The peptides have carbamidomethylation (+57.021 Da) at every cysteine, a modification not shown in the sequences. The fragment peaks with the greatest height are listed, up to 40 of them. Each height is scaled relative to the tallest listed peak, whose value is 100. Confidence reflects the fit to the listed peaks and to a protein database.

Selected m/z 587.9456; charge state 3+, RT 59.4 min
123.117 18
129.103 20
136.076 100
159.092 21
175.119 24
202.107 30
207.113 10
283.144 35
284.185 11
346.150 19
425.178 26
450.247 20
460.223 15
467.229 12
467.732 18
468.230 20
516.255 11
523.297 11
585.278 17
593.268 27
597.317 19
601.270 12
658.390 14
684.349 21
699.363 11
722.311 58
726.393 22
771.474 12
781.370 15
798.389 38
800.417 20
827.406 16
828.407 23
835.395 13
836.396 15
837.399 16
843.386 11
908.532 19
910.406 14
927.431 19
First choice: HGETPAELENSFFQR
Assignment confidence: confident, 99%
Could also be: nothing close
Chemical formula: C77H112N22O26; Monoisotopic mass: 1760.8118 Da; Mass error: +1.8 ppm; Share of listed intensity explained: 37%; Cleavages seen: 9 of 14; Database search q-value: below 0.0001; Protein: Myo-inositol dehydrogenase myo-inositol dehydrogenase (Esi_0297_0006, D7FVN4); Neutral mass: 1760.815 Da; Residues the ladder does not order: H1-T4, P5-A6, F13-Q14
Matched peaks:
175.12,y1
425.18,b4
450.25,y3
585.28,y9(2+)
593.27,b6
597.32,y4
684.35,y5
722.31,b7
781.37,y6-NH3
798.39,y6
835.40,b8
910.41,y7-NH3
927.43,y7

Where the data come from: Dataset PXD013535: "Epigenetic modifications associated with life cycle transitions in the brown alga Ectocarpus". The sample was obtained from Ectocarpus siliculosus. Recorded for this sample: strain: Ec32; material: histones from isolated nuclei; extract: acid-extracted histones, SDS-PAGE gel band, protease digest. The protease used was trypsin. Precursors were fragmented using HCD; instrument: Q Exactive HF-X.